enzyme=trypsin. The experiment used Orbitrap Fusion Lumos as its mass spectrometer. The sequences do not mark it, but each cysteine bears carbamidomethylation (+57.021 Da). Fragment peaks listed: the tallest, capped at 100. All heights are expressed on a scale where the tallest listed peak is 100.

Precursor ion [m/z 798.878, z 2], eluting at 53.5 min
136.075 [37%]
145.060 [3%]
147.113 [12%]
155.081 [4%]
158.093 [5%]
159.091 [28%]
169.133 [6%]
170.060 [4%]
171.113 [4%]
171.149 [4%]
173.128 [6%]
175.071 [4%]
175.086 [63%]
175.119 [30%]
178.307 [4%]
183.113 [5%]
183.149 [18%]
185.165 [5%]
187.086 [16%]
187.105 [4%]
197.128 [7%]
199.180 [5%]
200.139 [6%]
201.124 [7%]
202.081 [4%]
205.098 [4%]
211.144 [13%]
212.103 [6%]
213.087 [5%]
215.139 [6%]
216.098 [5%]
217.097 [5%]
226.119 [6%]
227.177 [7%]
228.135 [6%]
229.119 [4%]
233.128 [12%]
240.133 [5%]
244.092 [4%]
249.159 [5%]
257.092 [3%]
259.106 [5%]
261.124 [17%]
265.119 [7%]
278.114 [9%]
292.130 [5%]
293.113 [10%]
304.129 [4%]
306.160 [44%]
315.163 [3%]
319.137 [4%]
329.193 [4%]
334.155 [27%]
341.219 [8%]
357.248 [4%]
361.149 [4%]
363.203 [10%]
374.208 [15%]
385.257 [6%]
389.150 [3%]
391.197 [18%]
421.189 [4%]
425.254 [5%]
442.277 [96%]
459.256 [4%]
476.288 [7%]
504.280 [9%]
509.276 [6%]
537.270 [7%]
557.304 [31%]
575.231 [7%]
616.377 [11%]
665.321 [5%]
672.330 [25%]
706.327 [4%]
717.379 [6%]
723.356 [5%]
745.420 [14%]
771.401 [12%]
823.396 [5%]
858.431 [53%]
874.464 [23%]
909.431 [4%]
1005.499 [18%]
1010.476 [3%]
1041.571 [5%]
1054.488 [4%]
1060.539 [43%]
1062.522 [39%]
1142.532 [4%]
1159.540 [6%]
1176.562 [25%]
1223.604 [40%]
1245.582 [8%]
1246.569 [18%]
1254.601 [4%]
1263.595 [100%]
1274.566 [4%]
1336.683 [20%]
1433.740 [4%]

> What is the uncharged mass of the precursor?
With 1.00728 as the proton mass, (m/z − 1.00728) × 2 = 1595.741 Da.

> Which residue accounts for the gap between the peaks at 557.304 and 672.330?
The residue mass of aspartate (D) is 115.027, which matches the gap of 115.026.

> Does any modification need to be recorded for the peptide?
No, none to report.

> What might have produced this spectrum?
FWSNGFSVDDGPLR (high)

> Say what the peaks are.
155.08 internal-GP; 158.09 y1-17; 159.09 imm. W; 175.12 y1; 183.15 internal-PL-28; 202.08 internal-SN; 205.10 internal-GF; 211.14 internal-PL; 259.11 internal-SNG; 292.13 internal-GFS; 306.16 a2; 334.16 b2; 385.26 y3; 391.20 internal-GFSV; 421.19 b3; 425.25 y4-17; 442.28 y4; 557.30 y5; 672.33 y6; 771.40 y7; 858.43 y8; 1005.50 y9; 1062.52 y10; 1159.54 y11-17; 1176.56 y11; 1245.58 y12-18; 1246.57 y12-17; 1263.60 y12

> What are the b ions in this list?
b2 and b3.